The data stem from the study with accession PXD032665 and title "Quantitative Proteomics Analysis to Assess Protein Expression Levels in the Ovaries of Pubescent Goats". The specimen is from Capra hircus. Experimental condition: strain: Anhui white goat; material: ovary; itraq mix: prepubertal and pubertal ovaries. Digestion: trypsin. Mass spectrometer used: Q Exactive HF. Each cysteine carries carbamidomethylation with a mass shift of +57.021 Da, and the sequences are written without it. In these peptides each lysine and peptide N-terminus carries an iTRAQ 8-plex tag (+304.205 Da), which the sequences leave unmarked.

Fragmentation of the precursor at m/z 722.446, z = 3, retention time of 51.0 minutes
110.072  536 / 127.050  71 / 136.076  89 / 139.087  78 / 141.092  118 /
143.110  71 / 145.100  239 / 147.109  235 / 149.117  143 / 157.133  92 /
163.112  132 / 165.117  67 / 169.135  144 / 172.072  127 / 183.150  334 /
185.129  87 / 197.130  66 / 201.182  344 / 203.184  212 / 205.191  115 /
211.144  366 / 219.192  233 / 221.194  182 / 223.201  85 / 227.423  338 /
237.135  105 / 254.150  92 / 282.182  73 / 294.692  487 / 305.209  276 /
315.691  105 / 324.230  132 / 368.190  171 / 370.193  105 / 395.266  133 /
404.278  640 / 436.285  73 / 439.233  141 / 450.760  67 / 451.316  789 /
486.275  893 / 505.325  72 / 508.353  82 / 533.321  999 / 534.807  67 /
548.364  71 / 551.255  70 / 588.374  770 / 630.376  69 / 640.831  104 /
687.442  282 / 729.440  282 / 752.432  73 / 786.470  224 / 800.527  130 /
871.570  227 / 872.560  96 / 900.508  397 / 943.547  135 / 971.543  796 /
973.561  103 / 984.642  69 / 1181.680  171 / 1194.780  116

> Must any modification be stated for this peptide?
Nope.

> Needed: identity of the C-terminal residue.
Lysine (K).

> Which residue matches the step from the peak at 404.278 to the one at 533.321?
Subtraction gives 129.043, which matches the residue mass of glutamate (E) (129.043).

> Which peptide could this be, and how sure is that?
{"VEPVGNAPLLALVHK": "99%"}

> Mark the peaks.
mz,ion
110.072,immonium H
157.133,int. LA-28
169.135,int. PV-28
172.072,int. GN
183.150,int. PL-28
185.129,int. LA
197.130,int. PV
211.144,int. PL
237.135,int. VH
254.150,int. PVG
282.182,int. APL
294.692,y(2)(2+)
305.209,cleaved tag
368.190,int. PVGN
395.266,int. APLL
404.278,b(1)
436.285,y(5)(2+)
451.316,y(1)
505.325,a(2)
533.321,b(2)
588.374,y(2)
630.376,b(3)
687.442,y(3)
729.440,b(4)
786.470,b(5)
800.527,y(4)
871.570,y(5)
900.508,b(6)
943.547,a(7)
971.543,b(7)
984.642,y(6)
1181.680,b(9)
1194.780,y(8)

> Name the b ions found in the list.
b1, b2, b3, b4, b5, b6, b7 and b9.